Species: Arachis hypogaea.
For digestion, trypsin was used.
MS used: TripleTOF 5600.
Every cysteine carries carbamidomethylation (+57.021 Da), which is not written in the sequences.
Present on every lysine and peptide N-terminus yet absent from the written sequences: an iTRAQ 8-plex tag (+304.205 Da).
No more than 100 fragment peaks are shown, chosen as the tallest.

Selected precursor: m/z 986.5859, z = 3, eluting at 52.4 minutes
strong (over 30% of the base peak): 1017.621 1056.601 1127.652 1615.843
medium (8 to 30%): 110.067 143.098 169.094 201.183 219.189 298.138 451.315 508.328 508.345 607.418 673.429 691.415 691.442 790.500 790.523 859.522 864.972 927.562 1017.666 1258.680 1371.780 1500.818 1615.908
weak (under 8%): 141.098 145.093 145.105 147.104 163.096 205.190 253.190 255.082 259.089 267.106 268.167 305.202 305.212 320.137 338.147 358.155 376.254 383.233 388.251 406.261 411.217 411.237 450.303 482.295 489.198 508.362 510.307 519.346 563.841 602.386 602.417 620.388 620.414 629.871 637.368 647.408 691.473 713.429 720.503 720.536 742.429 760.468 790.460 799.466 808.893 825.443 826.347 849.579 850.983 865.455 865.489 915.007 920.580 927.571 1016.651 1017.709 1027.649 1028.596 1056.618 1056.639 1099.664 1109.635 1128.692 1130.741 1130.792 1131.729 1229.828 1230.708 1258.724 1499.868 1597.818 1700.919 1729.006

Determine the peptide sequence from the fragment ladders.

The 3+ precursor at m/z 986.5859 corresponds to a neutral mass of 2956.736 Da.

From the C-terminus, the y series, with water plus one proton (19.018) as its origin:
y1 451.315: +432.297 = K(+304.21)
y2 508.345: +57.030 = G
y3 607.418: +99.073 = V
y4 720.503: +113.085 = L/I
y6 920.580: +200.077 = maybe A + E; order not shown
y7 1017.621: +97.041 = P
MH+ exceeds the last y ion by 1940.12, corresponding to residues left unassigned

b ladder, starting at 1.007 for a proton, read from the N-terminus:
b1 406.261: +405.254 = T with the terminal +304.21
b2 519.346: +113.085 = L/I
b3 620.388: +101.042 = T
b4 691.442: +71.054 = A
b5 790.500: +99.058 = V
b6 927.562: +137.062 = H
b7 1056.601: +129.039 = E
b8 1127.652: +71.051 = A
b9 1258.680: +131.028 = M
b10 1371.780: +113.100 = L/I
b11 1500.818: +129.038 = E
b12 1615.843: +115.025 = D

Across the two ladders, b 1615.843 to the complement of y 1017.621: 325.29 = residues left unassigned

From these steps alone: TLTAVHEAMLED(325.29 Da)P(200.077 Da)LVGK. Mass does not tell L from I, so L stands for either.

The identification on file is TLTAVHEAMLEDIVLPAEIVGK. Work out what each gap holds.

325.29: IVL, 325.237 by calculation
200.077: AE, 200.080 by calculation
The whole peptide comes to 2956.677 Da, against 2956.736 measured.

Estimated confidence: 99%
What each peak is:
whole tag	305.212
HEA-H2O internal	320.137
HEA internal	338.147
b(1)	406.261
y(1)	451.315
y(2)	508.345
b(2)	519.346
b(3)-H2O	602.386
y(3)	607.418
b(3)	620.388
b(4)-H2O	673.429
b(4)	691.442
y(4)	720.503
b(5)	790.500
b(13) 2+	864.972
y(6)	920.580
b(6)	927.562
y(7)	1017.621
b(7)	1056.601
b(8)-H2O	1109.635
b(8)	1127.652
b(9)	1258.680
b(10)	1371.780
b(11)	1500.818
b(12)-H2O	1597.818
b(12)	1615.843